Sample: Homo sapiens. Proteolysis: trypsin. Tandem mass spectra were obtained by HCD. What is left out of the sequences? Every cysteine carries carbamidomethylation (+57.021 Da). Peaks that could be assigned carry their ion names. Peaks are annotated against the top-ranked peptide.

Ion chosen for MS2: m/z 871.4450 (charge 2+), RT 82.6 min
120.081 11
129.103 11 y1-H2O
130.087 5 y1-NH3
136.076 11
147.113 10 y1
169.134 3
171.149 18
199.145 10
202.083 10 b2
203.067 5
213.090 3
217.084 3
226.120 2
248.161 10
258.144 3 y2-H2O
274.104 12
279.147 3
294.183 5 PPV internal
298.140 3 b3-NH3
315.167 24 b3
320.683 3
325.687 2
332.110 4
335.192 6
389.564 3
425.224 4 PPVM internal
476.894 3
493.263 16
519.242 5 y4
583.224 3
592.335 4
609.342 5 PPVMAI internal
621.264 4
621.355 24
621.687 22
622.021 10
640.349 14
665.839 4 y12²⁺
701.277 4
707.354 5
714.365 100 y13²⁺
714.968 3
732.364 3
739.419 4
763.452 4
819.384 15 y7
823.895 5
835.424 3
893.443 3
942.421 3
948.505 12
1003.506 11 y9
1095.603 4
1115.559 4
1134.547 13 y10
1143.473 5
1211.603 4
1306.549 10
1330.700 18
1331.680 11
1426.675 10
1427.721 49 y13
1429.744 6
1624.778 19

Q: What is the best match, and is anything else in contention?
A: NSLPPVMAISNVENEK
Assignment confidence: 99%
Not ruled out: none

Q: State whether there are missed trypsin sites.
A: Zero.